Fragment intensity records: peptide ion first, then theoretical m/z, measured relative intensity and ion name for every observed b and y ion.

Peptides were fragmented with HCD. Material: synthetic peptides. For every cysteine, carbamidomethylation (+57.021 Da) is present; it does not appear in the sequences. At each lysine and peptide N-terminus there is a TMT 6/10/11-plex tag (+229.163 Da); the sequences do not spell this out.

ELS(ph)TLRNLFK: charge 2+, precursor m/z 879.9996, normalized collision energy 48
359.2128	999	b1+
376.2757	659	y1+
472.2969	280	b2+
510.3318	40	y6++
523.3442	410	y2+
636.4282	180	y3+
750.4711	230	y4+
906.5723	40	y5+

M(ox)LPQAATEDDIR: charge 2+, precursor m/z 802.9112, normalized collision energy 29
175.1190	100	y1+
288.2030	999	y2+
377.2056	130	b1+
403.2299	130	y3+
490.2897	180	b2+
518.2569	40	y4+
715.4010	30	b4+
748.3472	10	y6+
786.4381	40	b5+
819.3843	10	y7+
857.4752	40	b6+
890.4214	40	y8+
1018.4800	10	y9+
1087.5656	40	b8+
1115.5327	310	y10+
1202.5924	80	b9+
1228.6168	80	y11+
1317.6194	340	b10+
1430.7035	10	b11+

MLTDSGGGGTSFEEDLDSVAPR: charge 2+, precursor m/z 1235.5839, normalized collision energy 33
175.1190	70	y1+
272.1717	200	y2+
343.2088	130	y3+
361.2107	410	b1+
442.2773	60	y4+
474.2948	290	b2+
529.3093	999	y5+
575.3424	150	b3+
644.3362	60	y6+
690.3694	749	b4+
757.4203	450	y7+
777.4014	170	b5+
834.4229	100	b6+
872.4472	120	y8+
891.4443	80	b7+
948.4658	80	b8+
1001.4898	90	y9+
1005.4872	70	b9+
1106.5349	90	b10+
1130.5323	50	y10+
1193.5670	60	b11+
1277.6008	50	y11+
1340.6354	40	b12+
1364.6328	60	y12+
1469.6780	40	b13+
1713.7476	70	b15+
1780.7985	100	y18+

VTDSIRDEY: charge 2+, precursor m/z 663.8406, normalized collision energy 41
182.0812	160	y1+
329.2386	260	b1+
430.2863	100	b2+
451.2689	120	b6++
508.7823	220	b7++
545.3132	999	b3+
573.3036	160	b8++
632.3453	969	b4+
695.3359	70	y5+
745.4293	210	b5+
782.3679	889	y6+
897.3948	90	y7+
998.4425	310	y8+

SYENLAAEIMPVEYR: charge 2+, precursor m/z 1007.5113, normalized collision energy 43
175.1190	629	y1+
317.2022	659	b1+
338.1823	959	y2+
454.2390	130	y7++
467.2249	80	y3+
480.2656	330	b2+
566.2933	30	y4+
609.3082	529	b3+
663.3461	320	y5+
723.3511	999	b4+
794.3865	140	y6+
836.4351	519	b5+
907.4723	659	y7+
978.5094	330	b7+
1036.5132	60	y8+
1107.5520	539	y9+
1178.5874	160	y10+
1220.6360	80	b9+
1291.6715	80	y11+
1405.7144	80	y12+
1534.7570	50	y13+